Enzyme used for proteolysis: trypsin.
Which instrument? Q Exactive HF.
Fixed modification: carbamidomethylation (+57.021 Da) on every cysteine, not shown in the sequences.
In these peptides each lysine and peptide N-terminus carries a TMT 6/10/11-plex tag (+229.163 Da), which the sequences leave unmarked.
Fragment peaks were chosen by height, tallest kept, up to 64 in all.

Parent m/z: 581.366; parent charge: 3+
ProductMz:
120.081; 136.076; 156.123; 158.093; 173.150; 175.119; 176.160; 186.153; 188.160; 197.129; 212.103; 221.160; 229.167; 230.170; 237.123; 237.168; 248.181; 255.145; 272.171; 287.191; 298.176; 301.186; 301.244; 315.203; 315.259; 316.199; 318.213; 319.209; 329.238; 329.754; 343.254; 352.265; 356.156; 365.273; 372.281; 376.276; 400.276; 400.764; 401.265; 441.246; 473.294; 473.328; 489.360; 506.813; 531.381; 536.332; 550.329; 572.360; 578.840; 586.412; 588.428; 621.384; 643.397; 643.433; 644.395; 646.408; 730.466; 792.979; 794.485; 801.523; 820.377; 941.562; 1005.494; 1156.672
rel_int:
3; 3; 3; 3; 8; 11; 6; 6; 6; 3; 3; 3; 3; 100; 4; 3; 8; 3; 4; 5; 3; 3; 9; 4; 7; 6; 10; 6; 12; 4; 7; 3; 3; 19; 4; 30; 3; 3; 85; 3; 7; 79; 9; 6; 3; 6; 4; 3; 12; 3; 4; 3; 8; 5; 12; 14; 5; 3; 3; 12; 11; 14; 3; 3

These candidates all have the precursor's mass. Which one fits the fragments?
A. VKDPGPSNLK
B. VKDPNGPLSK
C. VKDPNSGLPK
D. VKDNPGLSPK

It's C: VKDPNSGLPK.

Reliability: confident
Interpreted peaks:
230.170 whole tag
401.265 b3++
473.328 y2
376.276 y1
941.562 y7
329.238 b1
801.523 b3
578.840 b7++
301.244 a1
473.294 int. KD
506.813 b5++
643.433 y4
730.466 y5
550.329 b6++
212.103 int. PN
237.168 y2++
356.156 int. PNSG
1156.672 b7
586.412 y3